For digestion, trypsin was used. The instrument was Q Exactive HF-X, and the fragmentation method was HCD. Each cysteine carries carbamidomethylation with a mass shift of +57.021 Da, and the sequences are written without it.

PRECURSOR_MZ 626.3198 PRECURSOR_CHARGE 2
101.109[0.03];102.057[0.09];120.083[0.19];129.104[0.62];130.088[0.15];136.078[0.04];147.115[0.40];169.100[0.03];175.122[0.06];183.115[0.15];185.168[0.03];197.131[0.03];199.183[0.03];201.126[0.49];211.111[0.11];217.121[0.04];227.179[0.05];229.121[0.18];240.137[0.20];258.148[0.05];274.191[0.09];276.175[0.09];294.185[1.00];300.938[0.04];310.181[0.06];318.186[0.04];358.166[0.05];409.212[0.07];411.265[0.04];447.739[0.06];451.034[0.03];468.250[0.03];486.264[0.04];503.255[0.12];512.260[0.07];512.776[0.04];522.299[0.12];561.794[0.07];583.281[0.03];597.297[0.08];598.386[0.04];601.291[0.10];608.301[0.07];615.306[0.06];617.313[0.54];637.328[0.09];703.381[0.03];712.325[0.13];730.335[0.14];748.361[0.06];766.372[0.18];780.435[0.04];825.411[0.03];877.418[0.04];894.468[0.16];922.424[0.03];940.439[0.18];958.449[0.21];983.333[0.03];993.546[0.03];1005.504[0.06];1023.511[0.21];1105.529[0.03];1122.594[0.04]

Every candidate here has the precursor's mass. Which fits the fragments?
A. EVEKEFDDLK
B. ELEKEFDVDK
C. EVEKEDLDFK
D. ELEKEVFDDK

Option C. The b and y ion matches total 12 for A, 2 for B, 17 for C and 2 for D.

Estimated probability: 0.99
Assignments: 101.109: imm. K, 102.057: a1, 120.083: imm. F, 129.104: y1-H2O, 130.088: y1-NH3, 147.115: y1, 201.126: a2, 211.111: b2-H2O, 229.121: b2, 240.137: int EK-H2O, 258.148: int EK, 276.175: y2-H2O, 294.185: y2, 358.166: b3, 409.212: y3, 447.739: y7²⁺, 468.250: b4-H2O, 486.264: b4, 503.255: y8-H2O²⁺, 512.260: y8²⁺, 522.299: y4, 561.794: y9²⁺, 597.297: b5-H2O, 615.306: b5, 617.313: p-H2O²⁺, 637.328: y5, 712.325: b6-H2O, 730.335: b6, 748.361: y6-H2O, 766.372: y6, 825.411: b7-H2O, 894.468: y7, 940.439: b8-H2O, 958.449: b8, 1005.504: y8-H2O, 1023.511: y8, 1105.529: b9